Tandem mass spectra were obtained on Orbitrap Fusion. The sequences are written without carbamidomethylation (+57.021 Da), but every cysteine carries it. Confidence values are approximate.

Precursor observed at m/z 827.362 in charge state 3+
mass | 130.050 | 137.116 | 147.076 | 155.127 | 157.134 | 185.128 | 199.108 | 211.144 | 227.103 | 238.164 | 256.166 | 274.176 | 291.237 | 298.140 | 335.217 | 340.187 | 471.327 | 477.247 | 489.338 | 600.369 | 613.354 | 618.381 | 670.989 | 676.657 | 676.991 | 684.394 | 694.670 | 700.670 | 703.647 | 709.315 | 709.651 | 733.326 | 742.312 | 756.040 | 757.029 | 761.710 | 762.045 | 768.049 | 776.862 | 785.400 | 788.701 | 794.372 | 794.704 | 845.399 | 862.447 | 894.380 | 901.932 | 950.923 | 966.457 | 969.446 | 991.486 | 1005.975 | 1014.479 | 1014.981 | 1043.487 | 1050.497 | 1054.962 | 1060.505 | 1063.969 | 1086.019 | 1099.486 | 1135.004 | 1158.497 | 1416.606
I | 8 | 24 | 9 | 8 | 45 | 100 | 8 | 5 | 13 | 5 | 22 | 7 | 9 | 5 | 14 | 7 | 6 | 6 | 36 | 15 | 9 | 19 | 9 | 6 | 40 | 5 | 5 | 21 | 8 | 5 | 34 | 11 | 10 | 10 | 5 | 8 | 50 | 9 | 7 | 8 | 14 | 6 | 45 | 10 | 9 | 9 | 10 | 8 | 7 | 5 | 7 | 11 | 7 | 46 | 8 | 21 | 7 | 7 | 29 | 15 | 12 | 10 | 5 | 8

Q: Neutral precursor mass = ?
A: 2479.064 Da, which is the difference m/z − 1.00728 multiplied by 3.

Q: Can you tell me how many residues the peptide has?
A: A total of 21 residues.

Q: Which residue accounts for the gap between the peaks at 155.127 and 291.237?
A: The gap is 136.110, which matches lysine (K) with a heavy SILAC label, residue mass 136.109.

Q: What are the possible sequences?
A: IAAPELHK[Label:13C(6)15N(2)]GDS[Phospho]DS[Phospho]EEDEPTK[Label:13C(6)15N(2)]K[Label:13C(6)15N(2)] (confident)

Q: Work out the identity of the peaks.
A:
y1-18: 137.116
y1: 155.127
a2: 157.134
b2: 185.128
internal-PT: 199.108
internal-PE: 227.103
internal-TK[Label:13C(6)15N(2)]: 238.164
b3: 256.166
internal-HK[Label:13C(6)15N(2)]: 274.176
y2: 291.237
internal-APE: 298.140
internal-PTK[Label:13C(6)15N(2)]: 335.217
internal-PEL: 340.187
y4-18: 471.327
internal-PELH: 477.247
y4: 489.338
y5-18: 600.369
internal-PELHK[Label:13C(6)15N(2)]: 613.354
y5: 618.381
y18^3: 742.312
parent-98^3: 794.704
y7: 862.447
y15-98^2: 894.380
y16-98^2: 950.923
y8: 991.486
y9-98: 1060.505
y18-98^2: 1063.969
y19-98^2: 1099.486
y20-98^2: 1135.004
y9: 1158.497